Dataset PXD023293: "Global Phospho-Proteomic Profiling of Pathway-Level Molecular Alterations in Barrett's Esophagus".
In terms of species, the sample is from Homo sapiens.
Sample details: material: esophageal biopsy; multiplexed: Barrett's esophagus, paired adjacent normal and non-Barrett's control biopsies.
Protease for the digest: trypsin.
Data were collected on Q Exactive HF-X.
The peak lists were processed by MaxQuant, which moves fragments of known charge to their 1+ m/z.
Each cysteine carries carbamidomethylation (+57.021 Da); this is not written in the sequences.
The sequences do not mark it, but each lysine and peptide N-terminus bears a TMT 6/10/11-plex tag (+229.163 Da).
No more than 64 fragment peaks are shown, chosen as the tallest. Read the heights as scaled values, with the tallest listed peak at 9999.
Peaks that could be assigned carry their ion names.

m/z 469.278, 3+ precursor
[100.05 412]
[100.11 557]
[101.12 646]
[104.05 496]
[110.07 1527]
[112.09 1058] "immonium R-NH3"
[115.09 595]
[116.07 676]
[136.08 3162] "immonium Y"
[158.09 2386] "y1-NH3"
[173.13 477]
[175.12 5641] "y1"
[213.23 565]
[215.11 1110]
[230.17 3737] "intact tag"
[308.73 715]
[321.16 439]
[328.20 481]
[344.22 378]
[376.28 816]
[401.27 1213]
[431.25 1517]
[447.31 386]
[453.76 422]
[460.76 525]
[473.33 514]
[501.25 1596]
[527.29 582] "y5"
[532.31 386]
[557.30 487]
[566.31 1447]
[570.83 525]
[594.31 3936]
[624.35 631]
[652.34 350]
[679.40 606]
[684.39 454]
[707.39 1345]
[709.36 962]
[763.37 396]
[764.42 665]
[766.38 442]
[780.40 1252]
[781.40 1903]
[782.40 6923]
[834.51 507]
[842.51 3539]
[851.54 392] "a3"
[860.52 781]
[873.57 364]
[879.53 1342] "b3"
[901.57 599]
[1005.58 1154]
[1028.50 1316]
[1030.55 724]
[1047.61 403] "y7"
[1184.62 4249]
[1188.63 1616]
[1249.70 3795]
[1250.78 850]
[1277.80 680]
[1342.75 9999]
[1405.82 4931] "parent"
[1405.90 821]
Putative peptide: EYKPPGTR, probable, 90%
PTMs: only the fixed ones
Chemical formula: C58[13C]8H106N14[15N]2O17
Calculated mass: 1404.8131 Da
Intensity explained: 25%
Measured neutral mass: 1404.812 Da
Residues the ladder does not order: Y2-K3, P4-T7